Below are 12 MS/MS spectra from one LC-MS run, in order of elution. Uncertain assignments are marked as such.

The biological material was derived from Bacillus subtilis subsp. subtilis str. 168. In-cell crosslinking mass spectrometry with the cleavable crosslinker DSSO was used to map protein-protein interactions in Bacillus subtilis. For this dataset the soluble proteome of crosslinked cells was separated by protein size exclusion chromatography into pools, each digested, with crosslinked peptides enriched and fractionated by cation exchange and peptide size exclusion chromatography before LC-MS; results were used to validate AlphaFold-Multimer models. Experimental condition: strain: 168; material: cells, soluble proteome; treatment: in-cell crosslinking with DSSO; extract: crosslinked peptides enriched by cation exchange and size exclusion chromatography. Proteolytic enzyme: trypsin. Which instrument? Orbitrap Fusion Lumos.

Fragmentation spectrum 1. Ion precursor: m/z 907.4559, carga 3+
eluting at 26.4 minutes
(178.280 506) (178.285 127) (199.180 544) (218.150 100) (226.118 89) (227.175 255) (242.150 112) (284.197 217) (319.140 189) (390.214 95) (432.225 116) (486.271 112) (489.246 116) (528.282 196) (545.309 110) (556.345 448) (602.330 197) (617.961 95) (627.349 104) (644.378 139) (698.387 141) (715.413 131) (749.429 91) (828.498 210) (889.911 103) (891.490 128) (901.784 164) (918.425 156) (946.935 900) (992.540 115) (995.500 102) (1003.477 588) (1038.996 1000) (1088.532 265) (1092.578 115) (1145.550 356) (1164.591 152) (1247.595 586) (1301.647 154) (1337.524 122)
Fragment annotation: 218.150 = y2 +AK, 556.345 = y5 +PQL, 891.490 = y8 +ATY, 992.540 = y9 +T, 1164.591 = y11 +GD, 1301.647 = y12 +H, 889.911 = y17^2+, 918.425 = y18^2+ +G, 946.935 = y19^2+ +G, 1003.477 = y20^2+ +I, 1038.996 = y21^2+ +A, 1088.532 = y22^2+ +V, 1145.550 = y23^2+ +N, 1247.595 = y25^2+ +GF, 227.175 = b2 +LI, 284.197 = b3 +G, 545.309 = b5 +FN, 644.378 = b6 +V, 715.413 = b7 +A, 828.498 = b8 +I, 528.282 = b5-NH3, 627.349 = b6-NH3, 698.387 = b7-NH3, 199.180 = a2, 901.784 = precursor-NH3^3+, 226.118 = internal-PQ, 242.150 = internal-QL, 319.140 = internal-GFN, 432.225 = internal-IGFN
Call: LIGFNVAIGGGMGMTHGDTATYPQLAK
ID confidence: very high

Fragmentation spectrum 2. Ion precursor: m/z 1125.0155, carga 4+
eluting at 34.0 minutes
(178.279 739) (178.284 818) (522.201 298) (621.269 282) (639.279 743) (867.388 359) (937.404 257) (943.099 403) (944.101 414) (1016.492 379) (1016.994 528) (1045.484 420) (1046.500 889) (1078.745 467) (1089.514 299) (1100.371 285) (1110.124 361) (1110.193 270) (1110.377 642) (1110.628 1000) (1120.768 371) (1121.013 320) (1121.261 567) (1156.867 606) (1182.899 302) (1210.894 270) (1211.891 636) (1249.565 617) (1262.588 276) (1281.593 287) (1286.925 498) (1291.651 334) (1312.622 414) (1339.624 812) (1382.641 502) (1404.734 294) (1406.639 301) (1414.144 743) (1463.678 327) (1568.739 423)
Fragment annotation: 1312.622 = y11, 1016.492 = y18^2+, 1262.588 = y22^2+, 1414.144 = y25^2+ +STD, 943.099 = y25^3+, 1463.678 = y26^2+ +V, 1568.739 = y28^2+ +PL, 1210.894 = y32^3+, 1286.925 = y34^3+ +LD, 639.279 = b6, 867.388 = b8 +LD, 522.201 = b5-H2O, 621.269 = b6-H2O, 1016.994 = y18^2+ iso1
Call: TSMYGVLDYSDEPLVSTDYNTNPHSAVIDGLTTM[Oxidation]VM[Oxidation]EDRK
ID confidence: low

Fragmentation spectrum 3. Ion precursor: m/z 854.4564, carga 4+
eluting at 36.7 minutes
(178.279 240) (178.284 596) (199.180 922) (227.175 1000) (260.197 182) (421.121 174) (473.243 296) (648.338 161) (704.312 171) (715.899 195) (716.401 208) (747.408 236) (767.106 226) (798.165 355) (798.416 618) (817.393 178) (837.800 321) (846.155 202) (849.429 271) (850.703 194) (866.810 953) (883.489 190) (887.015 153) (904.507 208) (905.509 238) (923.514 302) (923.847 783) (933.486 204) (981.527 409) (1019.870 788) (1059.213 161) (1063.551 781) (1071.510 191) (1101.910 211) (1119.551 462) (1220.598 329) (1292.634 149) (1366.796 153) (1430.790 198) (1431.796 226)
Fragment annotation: 260.197 = y2 +LK, 1430.790 = y14, 715.899 = y14^2+, 887.015 = y17^2+ +LTK, 767.106 = y22^3+, 837.800 = y24^3+ +PD, 866.810 = y25^3+ +S, 904.507 = y26^3+ +I, 923.514 = y27^3+ +G, 981.527 = y28^3+ +C[+71.0371], 1019.870 = y29^3+ +D, 1063.551 = y30^3+ +M, 227.175 = b2 +IL, 473.243 = b4 +MD, 704.312 = b6 +C[+71.0371]G, 817.393 = b7 +I, 1366.796 = y14-CH4SO, 199.180 = a2, 421.121 = internal-MDC[+71.0371], 716.401 = y14^2+ iso1, 923.847 = y27^3+ iso1, 1431.796 = y14 iso1
Call: ILMDC[+71.0371]GISPDDRVGVLTKPSLEM[+15.9949]SAAVLGVLK
ID confidence: high

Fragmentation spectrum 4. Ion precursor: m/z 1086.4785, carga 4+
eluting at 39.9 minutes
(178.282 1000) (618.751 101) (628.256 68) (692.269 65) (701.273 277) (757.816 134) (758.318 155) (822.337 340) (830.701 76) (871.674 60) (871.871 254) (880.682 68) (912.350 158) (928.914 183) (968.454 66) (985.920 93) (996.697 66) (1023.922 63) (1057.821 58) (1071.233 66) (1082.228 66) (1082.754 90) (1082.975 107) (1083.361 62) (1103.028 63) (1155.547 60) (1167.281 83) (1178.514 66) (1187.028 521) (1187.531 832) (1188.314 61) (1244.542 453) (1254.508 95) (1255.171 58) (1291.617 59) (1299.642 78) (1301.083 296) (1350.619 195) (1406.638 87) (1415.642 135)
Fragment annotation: 968.454 = y8, 1187.028 = y20^2+, 1244.542 = y21^2+ +D, 1301.083 = y22^2+ +L, 1350.619 = y23^2+ +V, 912.350 = b8, 1254.508 = b12, 701.273 = b13^2+ +M[Oxidation], 757.816 = b14^2+ +L, 822.337 = b15^2+ +E, 871.871 = b16^2+ +V, 985.920 = b18^2+ +LD, 1178.514 = y20-NH3^2+, 1406.638 = y24-NH3^2+, 618.751 = b12-H2O^2+, 692.269 = b13-H2O^2+, 1082.228 = precursor-NH3^4+, 758.318 = b14^2+ iso1, 1187.531 = y20^2+ iso1
Call: M[Oxidation]SSDFRGDPSSAM[Oxidation]LEVLDPEQNSSFSDHYIEETFDLSK
ID confidence: low

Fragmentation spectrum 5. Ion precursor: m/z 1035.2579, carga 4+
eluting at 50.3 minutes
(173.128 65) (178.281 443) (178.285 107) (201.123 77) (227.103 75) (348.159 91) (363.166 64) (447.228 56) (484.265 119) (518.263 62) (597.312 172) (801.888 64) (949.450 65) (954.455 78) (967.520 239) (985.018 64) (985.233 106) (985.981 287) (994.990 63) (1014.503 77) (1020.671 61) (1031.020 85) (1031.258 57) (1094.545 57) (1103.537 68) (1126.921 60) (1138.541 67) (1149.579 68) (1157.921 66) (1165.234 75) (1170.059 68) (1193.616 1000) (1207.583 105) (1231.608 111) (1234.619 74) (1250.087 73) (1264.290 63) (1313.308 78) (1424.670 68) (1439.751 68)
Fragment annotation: 967.520 = y9, 484.265 = y9^2+, 1193.616 = y11 +PE, 597.312 = y11^2+, 1439.751 = y13 +FV, 1207.583 = y31^3+, 1264.290 = y33^3+ +VA, 1313.308 = y34^3+ +M[Oxidation], 985.233 = y34^4+, 201.123 = b2 +SL, 348.159 = b3 +M[Oxidation], 447.228 = b4 +V, 518.263 = b5 +A, 801.888 = b14^2+, 1103.537 = b19^2+, 173.128 = a2, 227.103 = internal-PE, 363.166 = internal-SFQ
Call: SLM[Oxidation]VAQNDIEIDKEALQQYMSFQFVPEPSTLDAHVK
ID confidence: high

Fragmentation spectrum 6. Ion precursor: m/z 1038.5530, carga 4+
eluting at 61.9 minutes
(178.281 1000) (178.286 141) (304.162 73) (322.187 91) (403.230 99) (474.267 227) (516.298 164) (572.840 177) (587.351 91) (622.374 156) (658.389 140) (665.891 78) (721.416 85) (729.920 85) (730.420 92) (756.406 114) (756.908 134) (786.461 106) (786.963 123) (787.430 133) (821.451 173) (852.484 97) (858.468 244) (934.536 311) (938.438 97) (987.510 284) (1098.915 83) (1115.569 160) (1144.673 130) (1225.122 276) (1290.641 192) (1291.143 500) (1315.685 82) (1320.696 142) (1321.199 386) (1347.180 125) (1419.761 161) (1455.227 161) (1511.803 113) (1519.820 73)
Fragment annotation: 304.162 = y2 +ER, 1225.122 = y22^2+, 1290.641 = y23^2+ +M, 1347.180 = y24^2+ +I, 322.187 = b3 +IAH, 821.451 = b8, 934.536 = b9 +L, 516.298 = b10^2+ +P, 1144.673 = b11 +I, 572.840 = b11^2+, 622.374 = b12^2+ +V, 665.891 = b13^2+ +S, 729.920 = b14^2+ +Q, 786.461 = b15^2+ +I, 1511.803 = b28^2+, 730.420 = b14^2+ iso1, 786.963 = b15^2+ iso1, 1291.143 = y23^2+ iso1
Call: IAHIISADLPIVSQIMPGEHVQFEPVSLQEAEALAIER
ID confidence: high

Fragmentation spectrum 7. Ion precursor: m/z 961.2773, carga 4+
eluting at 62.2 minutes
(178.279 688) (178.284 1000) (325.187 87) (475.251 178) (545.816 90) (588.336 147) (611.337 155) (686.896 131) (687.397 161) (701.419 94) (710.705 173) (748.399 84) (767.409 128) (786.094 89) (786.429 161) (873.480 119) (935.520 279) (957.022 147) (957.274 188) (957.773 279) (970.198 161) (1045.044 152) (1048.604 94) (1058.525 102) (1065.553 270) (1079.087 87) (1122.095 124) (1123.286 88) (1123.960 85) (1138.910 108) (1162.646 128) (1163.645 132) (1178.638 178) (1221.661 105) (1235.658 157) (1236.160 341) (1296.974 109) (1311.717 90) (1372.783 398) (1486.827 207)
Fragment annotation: 475.251 = y4, 588.336 = y5 +I, 701.419 = y6 +I, 935.520 = y8 +SF, 1048.604 = y9 +L, 1162.646 = y10 +N, 1372.783 = y12 +PL, 686.896 = y12^2+, 1486.827 = y13 +N, 545.816 = b10^2+, 1221.661 = b11 +M, 611.337 = b11^2+, 767.409 = b15^2+, 1065.553 = b22^2+, 710.705 = b22^3+, 1122.095 = b23^2+ +I, 748.399 = b23^3+, 1178.638 = b24^2+ +L, 786.094 = b24^3+, 1235.658 = b25^2+ +N, 1123.286 = b33^3+, 957.022 = precursor-NH3^4+, 325.187 = internal-LNP, 687.397 = y12^2+ iso1, 786.429 = b24^3+ iso1, 957.274 = precursor-NH3^4+ iso1, 1163.645 = y10 iso1, 1236.160 = b25^2+ iso1
Call: KLEELGVHAIMPGASPIGSGQGILNPLNLSFIIEQAK
ID confidence: high

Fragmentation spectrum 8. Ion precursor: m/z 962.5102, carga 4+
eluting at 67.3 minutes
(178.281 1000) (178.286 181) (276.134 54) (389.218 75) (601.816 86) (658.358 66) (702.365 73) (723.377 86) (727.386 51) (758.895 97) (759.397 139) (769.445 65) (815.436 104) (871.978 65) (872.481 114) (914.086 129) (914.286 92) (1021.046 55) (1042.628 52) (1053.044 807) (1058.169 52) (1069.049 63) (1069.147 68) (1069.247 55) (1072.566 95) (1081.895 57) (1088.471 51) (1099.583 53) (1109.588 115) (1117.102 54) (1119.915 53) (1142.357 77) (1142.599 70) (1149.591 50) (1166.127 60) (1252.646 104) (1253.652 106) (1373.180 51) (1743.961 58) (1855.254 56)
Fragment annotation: 1252.646 = y12, 1053.044 = y21^2+, 702.365 = y21^3+, 1109.588 = y22^2+ +I, 1166.127 = y23^2+ +L, 276.134 = b3 +GAF, 389.218 = b4 +L, 723.377 = b15^2+, 758.895 = b16^2+ +A, 815.436 = b17^2+ +L, 871.978 = b18^2+ +I, 1021.046 = y21-CH4SO^2+, 759.397 = b16^2+ iso1, 872.481 = b18^2+ iso1, 1253.652 = y12 iso1
Call: GAFLPSKGESAVGLMALIPQAADALSVPVIAAGGM[Oxidation]IDHR
ID confidence: low

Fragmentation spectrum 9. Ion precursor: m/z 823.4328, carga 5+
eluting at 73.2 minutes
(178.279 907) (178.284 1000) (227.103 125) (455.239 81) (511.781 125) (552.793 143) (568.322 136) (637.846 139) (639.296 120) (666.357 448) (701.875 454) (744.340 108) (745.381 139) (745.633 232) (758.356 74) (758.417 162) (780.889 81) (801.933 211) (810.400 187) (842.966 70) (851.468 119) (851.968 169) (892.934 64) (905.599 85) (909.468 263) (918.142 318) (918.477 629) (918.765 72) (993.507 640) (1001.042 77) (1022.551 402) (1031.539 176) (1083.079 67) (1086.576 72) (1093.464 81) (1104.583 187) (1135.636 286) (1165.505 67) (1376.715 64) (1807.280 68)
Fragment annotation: 1104.583 = y10, 552.793 = y10^2+, 637.846 = y12^2+ +GI, 666.357 = y13^2+ +G, 701.875 = y14^2+ +A, 758.417 = y15^2+ +L, 801.933 = y16^2+ +S, 851.468 = y17^2+ +V, 1001.042 = y20^2+ +DAL, 1376.715 = y26^2+, 918.142 = y26^3+, 993.507 = y28^3+ +PE, 810.400 = b8, 909.468 = b9 +V, 1022.551 = b10 +I, 1135.636 = b11 +I, 1086.576 = y10-H2O, 227.103 = internal-PE, 744.340 = internal-PEPC[+71.0371]FV, 851.968 = y17^2+ iso1, 918.477 = y26^3+ iso1
Call: AIVNPGEEVIIPEPC[+71.0371]FVAYDALVSLAGGIPVHVHTTADK
ID confidence: high

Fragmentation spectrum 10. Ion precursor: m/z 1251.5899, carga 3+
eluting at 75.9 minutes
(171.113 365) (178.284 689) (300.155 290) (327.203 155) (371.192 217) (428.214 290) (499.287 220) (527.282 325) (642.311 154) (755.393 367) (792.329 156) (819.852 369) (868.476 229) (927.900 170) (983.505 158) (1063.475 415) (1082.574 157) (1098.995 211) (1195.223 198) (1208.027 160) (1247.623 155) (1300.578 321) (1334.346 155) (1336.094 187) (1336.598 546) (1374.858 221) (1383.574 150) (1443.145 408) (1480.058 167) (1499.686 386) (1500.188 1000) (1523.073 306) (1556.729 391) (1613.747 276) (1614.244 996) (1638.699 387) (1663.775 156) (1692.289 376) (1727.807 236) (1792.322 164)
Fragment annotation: 792.329 = y7, 1383.574 = y12, 1638.699 = y15 +PSA, 819.852 = y15^2+, 1300.578 = y25^2+, 1336.094 = y26^2+ +A, 1443.145 = y28^2+ +DV, 1499.686 = y29^2+ +I, 1613.747 = y31^2+ +DI, 171.113 = b2 +AV, 300.155 = b3 +E, 371.192 = b4 +A, 428.214 = b5 +G, 527.282 = b6 +V, 642.311 = b7 +D, 755.393 = b8 +I, 868.476 = b9 +I, 983.505 = b10 +D, 1082.574 = b11 +V, 499.287 = a6, 1336.598 = y26^2+ iso1, 1500.188 = y29^2+ iso1, 1614.244 = y31^2+ iso1
Call: AVEAGVDIIDVAVSSMAGLTSQPSASGFYHAMEGNDR
ID confidence: high

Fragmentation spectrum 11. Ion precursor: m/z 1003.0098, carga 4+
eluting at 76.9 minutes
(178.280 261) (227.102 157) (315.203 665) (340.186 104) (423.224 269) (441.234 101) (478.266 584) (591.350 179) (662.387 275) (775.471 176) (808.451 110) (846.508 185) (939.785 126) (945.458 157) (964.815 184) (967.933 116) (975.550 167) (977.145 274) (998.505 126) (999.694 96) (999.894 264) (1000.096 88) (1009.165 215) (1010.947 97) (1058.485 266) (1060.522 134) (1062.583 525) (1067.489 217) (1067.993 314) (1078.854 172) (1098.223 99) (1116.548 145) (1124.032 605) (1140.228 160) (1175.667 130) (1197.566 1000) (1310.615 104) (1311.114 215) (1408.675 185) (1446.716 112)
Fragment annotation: 315.203 = y3 +PAK, 478.266 = y4 +Y, 591.350 = y5 +L, 662.387 = y6 +A, 775.471 = y7 +L, 846.508 = y8 +A, 975.550 = y9 +E, 1062.583 = y10 +S, 1175.667 = y11 +I, 808.451 = y15^2+, 1010.947 = b18^2+, 1067.489 = b19^2+ +I, 1124.032 = b20^2+ +L, 1197.566 = b21^2+ +F, 1310.615 = b23^2+ +PE, 945.458 = b25^3+ +LT, 1078.854 = b29^3+, 1116.548 = b30^3+ +L, 1140.228 = b31^3+ +A, 1058.485 = b19-H2O^2+, 1408.675 = b25-H2O^2+, 998.505 = precursor-H2O^4+, 227.102 = internal-PE, 340.186 = internal-PEL, 441.234 = internal-PELT, 1067.993 = b19^2+ iso1, 1311.114 = b23^2+ iso1
Call: [Gln->pyro-Glu]-QETIDHATYLTPNEHEASILFPELTISEALALYPAK
ID confidence: high

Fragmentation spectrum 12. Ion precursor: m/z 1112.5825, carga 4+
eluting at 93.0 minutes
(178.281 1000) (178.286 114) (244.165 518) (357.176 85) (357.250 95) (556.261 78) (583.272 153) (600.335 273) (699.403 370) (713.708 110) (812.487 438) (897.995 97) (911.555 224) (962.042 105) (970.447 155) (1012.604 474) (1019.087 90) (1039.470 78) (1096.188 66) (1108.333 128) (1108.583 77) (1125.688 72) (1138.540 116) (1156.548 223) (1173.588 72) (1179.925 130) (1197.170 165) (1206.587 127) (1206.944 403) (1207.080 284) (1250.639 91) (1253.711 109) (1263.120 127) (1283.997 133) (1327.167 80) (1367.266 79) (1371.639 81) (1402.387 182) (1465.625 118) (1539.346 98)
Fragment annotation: 244.165 = y2 +PK, 357.250 = y3 +L, 600.335 = y5 +DQ, 699.403 = y6 +V, 812.487 = y7 +L, 911.555 = y8 +V, 1012.604 = y9 +T, 1125.688 = y10 +L, 897.995 = y16^2+, 962.042 = y17^2+ +K, 1367.266 = y24^2+, 556.261 = b5, 970.447 = b9, 1156.548 = b11 +SV, 1371.639 = b13 +SQ, 1327.167 = b24^2+, 1039.470 = b10-H2O, 1138.540 = b11-H2O, 1108.333 = precursor-NH3^4+, 357.176 = internal-IDQ, 583.272 = internal-PEVQE, 1108.583 = precursor-NH3^4+ iso1
Call: PETIDQTNASVSQSQQDLIDQLLKPEVQESLTVLVDQLPK
ID confidence: high